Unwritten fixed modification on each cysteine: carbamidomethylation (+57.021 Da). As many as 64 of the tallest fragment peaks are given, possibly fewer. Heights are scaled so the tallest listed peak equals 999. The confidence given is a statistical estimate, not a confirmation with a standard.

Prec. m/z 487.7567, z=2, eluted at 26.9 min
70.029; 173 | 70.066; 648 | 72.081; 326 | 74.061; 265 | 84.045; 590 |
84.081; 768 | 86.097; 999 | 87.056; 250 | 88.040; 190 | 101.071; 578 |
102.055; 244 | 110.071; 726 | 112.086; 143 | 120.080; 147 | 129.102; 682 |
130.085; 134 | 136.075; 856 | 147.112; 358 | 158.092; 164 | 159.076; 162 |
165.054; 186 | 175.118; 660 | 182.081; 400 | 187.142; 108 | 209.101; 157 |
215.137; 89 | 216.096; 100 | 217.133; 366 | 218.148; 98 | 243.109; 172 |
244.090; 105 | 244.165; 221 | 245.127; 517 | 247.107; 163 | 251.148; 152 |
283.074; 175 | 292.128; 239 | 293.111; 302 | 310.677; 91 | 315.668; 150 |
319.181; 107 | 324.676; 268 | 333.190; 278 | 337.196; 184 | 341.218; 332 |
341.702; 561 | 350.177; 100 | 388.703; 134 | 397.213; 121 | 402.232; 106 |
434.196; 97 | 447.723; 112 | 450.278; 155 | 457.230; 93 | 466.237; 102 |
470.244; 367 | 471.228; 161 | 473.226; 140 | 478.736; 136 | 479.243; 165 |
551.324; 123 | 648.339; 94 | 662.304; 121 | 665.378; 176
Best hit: KAHLTNQY
Estimated probability: 95%
Molecular formula: C43H67N13O13
Calculated mass: 973.4981 Da
Precursor error: +0.7 ppm
Intensity explained: 48%
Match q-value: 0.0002
Protein's organism: Mus musculus
Measured neutral mass: 973.499 Da
Termini: one end was not made by the enzyme
Residues the ladder does not order: K1-H3
Fragment matches: 182.081 y1, 337.196 b3, 450.278 b4, 551.324 b5, 665.378 b6, 333.190 b6²⁺, 397.213 b7²⁺, 292.128 y2-H2O, 293.111 y2-NH3, 319.181 b3-H2O, 217.133 b4-NH3²⁺, 648.339 b6-NH3, 324.676 b6-NH3²⁺, 388.703 b7-NH3²⁺, 479.243 precursor-NH3²⁺, 466.237 internal-HLTN, 74.061 immonium T, 84.045 immonium Q-NH3, 84.081 immonium K-NH3, 86.097 immonium L/I, 87.056 immonium N, 101.071 immonium Q, 110.071 immonium H, 136.075 immonium Y

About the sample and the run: Sample from Mus musculus. The sample: strain: Pkd1 flox/flox; Pax8rtTA; TetOCre; material: primary kidney cell culture; extract: anti-Anks3 immunoprecipitate, 75 kDa gel band. Digestion: trypsin. The measurements were made on Q Exactive Plus.